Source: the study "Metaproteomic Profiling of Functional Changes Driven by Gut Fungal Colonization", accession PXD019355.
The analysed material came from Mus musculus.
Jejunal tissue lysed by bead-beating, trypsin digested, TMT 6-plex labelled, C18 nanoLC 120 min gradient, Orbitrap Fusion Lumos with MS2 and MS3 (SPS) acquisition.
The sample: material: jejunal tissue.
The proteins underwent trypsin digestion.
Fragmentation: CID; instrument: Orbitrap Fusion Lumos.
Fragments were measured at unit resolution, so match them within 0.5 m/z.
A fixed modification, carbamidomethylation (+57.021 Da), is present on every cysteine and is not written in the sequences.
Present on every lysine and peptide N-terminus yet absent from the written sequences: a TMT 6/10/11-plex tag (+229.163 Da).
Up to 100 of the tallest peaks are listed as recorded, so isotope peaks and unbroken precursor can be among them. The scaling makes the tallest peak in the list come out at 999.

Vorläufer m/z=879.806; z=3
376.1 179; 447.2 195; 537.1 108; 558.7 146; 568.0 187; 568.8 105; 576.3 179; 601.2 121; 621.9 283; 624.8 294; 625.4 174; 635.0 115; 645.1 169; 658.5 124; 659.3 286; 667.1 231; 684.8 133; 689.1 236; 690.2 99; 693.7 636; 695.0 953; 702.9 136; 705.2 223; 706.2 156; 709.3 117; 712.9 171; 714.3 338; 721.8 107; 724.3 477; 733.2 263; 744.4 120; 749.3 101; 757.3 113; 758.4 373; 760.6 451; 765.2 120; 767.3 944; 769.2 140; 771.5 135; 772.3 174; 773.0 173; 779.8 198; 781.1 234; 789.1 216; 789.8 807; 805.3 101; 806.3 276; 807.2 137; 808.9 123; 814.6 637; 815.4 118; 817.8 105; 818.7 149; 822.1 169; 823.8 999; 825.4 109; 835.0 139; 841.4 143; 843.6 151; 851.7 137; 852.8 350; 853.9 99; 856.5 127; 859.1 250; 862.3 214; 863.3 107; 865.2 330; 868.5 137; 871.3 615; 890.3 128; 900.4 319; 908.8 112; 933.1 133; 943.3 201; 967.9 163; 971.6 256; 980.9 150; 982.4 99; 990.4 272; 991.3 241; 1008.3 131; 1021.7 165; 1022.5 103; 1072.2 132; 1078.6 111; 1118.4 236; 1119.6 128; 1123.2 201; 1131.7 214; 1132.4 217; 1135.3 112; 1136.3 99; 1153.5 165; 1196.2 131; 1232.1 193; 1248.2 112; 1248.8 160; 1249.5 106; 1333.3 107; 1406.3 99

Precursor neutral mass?
A neutral mass of 2636.396 Da follows from (m/z − 1.00728) × 3.

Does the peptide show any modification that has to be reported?
No, there is none to report.

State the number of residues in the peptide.
It contains 20 residues.

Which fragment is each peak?
| m/z | ion |
|---|---|
| 376.1 | y1 |
| 447.2 | y2 |
| 576.3 | y3 |
| 705.2 | y4 |
| 990.4 | y7 |
| 1118.4 | y8 |
| 806.3 | b5 |
| 760.6 | b12 2+ |
| 852.8 | b14 2+ |
| 1131.7 | b19 2+ |
| 695.0 | b11-H2O 2+ or y11 2+ |
| 807.2 | b5 13C |

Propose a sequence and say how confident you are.
NFDSLESLISAIQGDIEEAK (very strong, 99%)

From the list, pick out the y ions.
y1, y2, y3, y4, y7 and y8.

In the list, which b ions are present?
b5, b12, b14 and b19.